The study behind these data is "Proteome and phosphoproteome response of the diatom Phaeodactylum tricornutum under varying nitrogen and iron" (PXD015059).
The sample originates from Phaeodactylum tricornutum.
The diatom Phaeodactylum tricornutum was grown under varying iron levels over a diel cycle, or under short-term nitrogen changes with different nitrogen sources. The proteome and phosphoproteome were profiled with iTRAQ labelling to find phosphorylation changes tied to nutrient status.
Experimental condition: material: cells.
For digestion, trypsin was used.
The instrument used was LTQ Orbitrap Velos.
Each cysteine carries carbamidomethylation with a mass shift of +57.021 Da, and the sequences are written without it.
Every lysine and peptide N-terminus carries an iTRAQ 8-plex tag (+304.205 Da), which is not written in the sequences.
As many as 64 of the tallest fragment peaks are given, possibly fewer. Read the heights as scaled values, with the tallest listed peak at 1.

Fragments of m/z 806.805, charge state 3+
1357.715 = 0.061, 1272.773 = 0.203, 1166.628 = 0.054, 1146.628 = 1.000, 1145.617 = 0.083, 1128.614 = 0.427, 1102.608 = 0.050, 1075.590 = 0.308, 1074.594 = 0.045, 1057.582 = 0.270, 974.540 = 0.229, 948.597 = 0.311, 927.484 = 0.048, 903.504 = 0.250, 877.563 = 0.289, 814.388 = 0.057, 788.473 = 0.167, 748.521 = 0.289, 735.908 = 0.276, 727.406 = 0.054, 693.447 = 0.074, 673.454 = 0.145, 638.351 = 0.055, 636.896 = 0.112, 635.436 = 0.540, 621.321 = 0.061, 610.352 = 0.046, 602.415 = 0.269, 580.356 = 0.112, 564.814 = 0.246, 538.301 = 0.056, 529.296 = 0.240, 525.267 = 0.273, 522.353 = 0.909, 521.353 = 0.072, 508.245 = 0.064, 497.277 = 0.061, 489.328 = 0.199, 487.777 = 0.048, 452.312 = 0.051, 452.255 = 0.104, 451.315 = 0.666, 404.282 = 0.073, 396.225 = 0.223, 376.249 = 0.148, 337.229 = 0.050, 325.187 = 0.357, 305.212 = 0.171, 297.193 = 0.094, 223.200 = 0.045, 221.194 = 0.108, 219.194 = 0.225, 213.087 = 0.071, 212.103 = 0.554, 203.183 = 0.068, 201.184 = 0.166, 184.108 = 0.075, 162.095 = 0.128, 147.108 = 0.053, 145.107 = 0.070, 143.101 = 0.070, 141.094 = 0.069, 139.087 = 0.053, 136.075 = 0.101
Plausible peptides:
  ALLADDATAPNLAELLAK [99%]
Molecular formula: C94[13C]14H184N26[15N]2O33
Theoretical neutral mass: 2417.3991 Da
Bond coverage: 16 of 17
Neutral mass: 2417.393 Da
Fragment annotation:
1357.715 = 0.061 = b_11, 1272.773 = 0.203 = y_9, 1166.628 = 0.054 = n/a, 1146.628 = 1.000 = b_9, 1145.617 = 0.083 = n/a, 1128.614 = 0.427 = b_9-H2O, 1102.608 = 0.050 = n/a, 1075.590 = 0.308 = b_8, 1074.594 = 0.045 = n/a, 1057.582 = 0.270 = b_8-H2O, 974.540 = 0.229 = b_7, 948.597 = 0.311 = y_6, 927.484 = 0.048 = n/a, 903.504 = 0.250 = b_6, 877.563 = 0.289 = y_5, 814.388 = 0.057 = n/a, 788.473 = 0.167 = b_5, 748.521 = 0.289 = y_4, 735.908 = 0.276 = n/a, 727.406 = 0.054 = n/a, 693.447 = 0.074 = n/a, 673.454 = 0.145 = b_4, 638.351 = 0.055 = int PNLAEL, 636.896 = 0.112 = y_9^2, 635.436 = 0.540 = y_3, 621.321 = 0.061 = n/a, 610.352 = 0.046 = n/a, 602.415 = 0.269 = b_3, 580.356 = 0.112 = n/a, 564.814 = 0.246 = n/a, 538.301 = 0.056 = n/a, 529.296 = 0.240 = n/a, 525.267 = 0.273 = int PNLAE, 522.353 = 0.909 = y_2, 521.353 = 0.072 = n/a, 508.245 = 0.064 = n/a, 497.277 = 0.061 = n/a, 489.328 = 0.199 = b_2, 487.777 = 0.048 = n/a, 452.312 = 0.051 = n/a, 452.255 = 0.104 = n/a, 451.315 = 0.666 = y_1, 404.282 = 0.073 = n/a, 396.225 = 0.223 = int APNL, 376.249 = 0.148 = b_1, 337.229 = 0.050 = n/a, 325.187 = 0.357 = int PNL, 305.212 = 0.171 = tag ion, 297.193 = 0.094 = n/a, 223.200 = 0.045 = n/a, 221.194 = 0.108 = n/a, 219.194 = 0.225 = n/a, 213.087 = 0.071 = n/a, 212.103 = 0.554 = int PN, 203.183 = 0.068 = n/a, 201.184 = 0.166 = n/a, 184.108 = 0.075 = int PN-CO, 162.095 = 0.128 = n/a, 147.108 = 0.053 = n/a, 145.107 = 0.070 = n/a, 143.101 = 0.070 = n/a, 141.094 = 0.069 = n/a, 139.087 = 0.053 = n/a, 136.075 = 0.101 = n/a